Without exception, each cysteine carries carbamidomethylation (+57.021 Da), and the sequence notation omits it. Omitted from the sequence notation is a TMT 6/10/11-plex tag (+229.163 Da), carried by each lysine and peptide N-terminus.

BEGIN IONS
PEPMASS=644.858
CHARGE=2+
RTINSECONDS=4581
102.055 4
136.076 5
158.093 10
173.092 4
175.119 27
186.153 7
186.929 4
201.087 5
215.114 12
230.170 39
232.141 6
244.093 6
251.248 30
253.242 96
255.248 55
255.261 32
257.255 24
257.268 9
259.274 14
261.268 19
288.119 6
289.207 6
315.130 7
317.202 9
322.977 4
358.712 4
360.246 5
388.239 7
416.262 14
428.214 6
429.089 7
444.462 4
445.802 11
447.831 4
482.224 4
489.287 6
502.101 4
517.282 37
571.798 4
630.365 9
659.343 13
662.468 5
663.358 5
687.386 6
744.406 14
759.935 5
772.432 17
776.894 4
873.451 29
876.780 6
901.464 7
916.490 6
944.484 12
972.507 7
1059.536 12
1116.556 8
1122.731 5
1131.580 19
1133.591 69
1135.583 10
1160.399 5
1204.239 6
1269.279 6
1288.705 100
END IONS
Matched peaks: y(1) +R at 175.119, y(2) +G at 232.141, y(4) +AL at 416.262, y(7) +GGE at 659.343, y(8) +I at 772.432, y(9) +E at 901.464, y(10) +A at 972.507, b(1) +S at 317.202, b(2) +A at 388.239, b(3) +E at 517.282, b(4) +I at 630.365, b(5) +G at 687.386, b(6) +G at 744.406, b(7) +E at 873.451, b(8) +A at 944.484, y(1)-NH3 at 158.093, y(2)-NH3 at 215.114, a(1) at 289.207, a(2) at 360.246, a(3) at 489.287, a(8) at 916.490, precursor at 1288.705, int. GGE at 244.093, int. GGEA at 315.130, Imm-E at 102.055, intact tag at 230.170
Possible identities:
#1 SAEIGGEALGR | 0.99
PTMs: only the fixed ones | Calculated mass: 1287.6986 Da | Explained intensity: 44% | Bond coverage: 10 of 10

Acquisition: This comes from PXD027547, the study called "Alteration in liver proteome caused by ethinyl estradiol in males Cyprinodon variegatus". Source species: Cyprinodon variegatus. Conditions of this sample: run type: fraction series; material: liver; sex: male; TMT mix: 5 ethinyl estradiol 100 ng/L pools and 5 solvent control (DMSO) pools; time: 7 days exposure. The protease here was trypsin. Acquisition was done on LTQ Orbitrap Elite.